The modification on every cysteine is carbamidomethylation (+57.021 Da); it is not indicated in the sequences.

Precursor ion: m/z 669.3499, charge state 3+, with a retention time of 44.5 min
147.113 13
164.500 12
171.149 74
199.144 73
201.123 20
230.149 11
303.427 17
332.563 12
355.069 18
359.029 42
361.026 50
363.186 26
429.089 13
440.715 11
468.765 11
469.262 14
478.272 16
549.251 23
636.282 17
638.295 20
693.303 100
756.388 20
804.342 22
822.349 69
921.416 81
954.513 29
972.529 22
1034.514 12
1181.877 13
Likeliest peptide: VVVTKENTTIVEGSGETDK (almost certain)
Modifications: none; Formula: C84H144N22O34; Calculated monoisotopic mass: 2005.0215 Da; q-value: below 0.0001; Observed mass: 2005.028 Da; Order taken from the database: V3-T9, G15-E16, T17-D18
Peak assignments:
147.113 13 y1
164.500 12 unknown
171.149 74 a2
199.144 73 b2
201.123 20 VT internal
230.149 11 TK internal
303.427 17 unknown
332.563 12 unknown
355.069 18 unknown
359.029 42 unknown
361.026 50 unknown
363.186 26 y3
429.089 13 unknown
440.715 11 unknown
468.765 11 unknown
469.262 14 unknown
478.272 16 unknown
549.251 23 y5
636.282 17 y6
638.295 20 unknown
693.303 100 y7
756.388 20 unknown
804.342 22 y8-H2O
822.349 69 y8
921.416 81 y9
954.513 29 b9-H2O
972.529 22 b9
1034.514 12 y10
1181.877 13 unknown

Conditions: In terms of species, the sample is from Bacillus atrophaeus ATCC 9372. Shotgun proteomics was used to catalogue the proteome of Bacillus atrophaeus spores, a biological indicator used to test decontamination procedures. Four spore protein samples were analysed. Sample conditions: strain: ATCC 9372; material: spores; extract: SDS-PAGE single band, trypsin digest. The proteins underwent trypsin digestion. Instrument for these spectra: Q Exactive HF.